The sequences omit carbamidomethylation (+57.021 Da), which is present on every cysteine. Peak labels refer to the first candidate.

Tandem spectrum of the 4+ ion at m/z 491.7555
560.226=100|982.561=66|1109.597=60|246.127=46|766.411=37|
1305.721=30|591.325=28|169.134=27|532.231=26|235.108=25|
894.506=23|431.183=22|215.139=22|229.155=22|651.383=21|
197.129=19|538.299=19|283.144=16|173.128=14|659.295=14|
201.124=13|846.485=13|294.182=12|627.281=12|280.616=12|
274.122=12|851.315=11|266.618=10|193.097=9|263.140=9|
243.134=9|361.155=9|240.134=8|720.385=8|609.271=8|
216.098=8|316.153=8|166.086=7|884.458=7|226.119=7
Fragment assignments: y4 538.299, y5 651.383, y6 766.411, y7 894.506, y9 1109.597, y11 1305.721, b3 431.183, b4 560.226, b4++ 280.616, b5 659.295, a4 532.231, internal-VP-CO 169.134, internal-IS-CO 173.128, internal-VP 197.129, internal-IS 201.124, internal-SQ 216.098, internal-DIS 316.153
Top hit: CRNEVPVSQKDISRLY (99%)
PTMs: only the fixed ones
Calculated mass: 1962.9945 Da
Precursor mass error: -0.8 ppm
Bonds covered: 8 of 15
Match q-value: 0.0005
Protein: Prolyl 4-hydroxylase subunit alpha-1 (dpy-18, Q10576)
Organism: Caenorhabditis elegans
Measured neutral mass: 1962.993 Da
Stretches of unproven order: C1-N3, P6-V7, S8-Q9, S13-Y16

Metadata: The sample was taken from Caenorhabditis elegans. Enzymatic digestion was performed using chymotrypsin.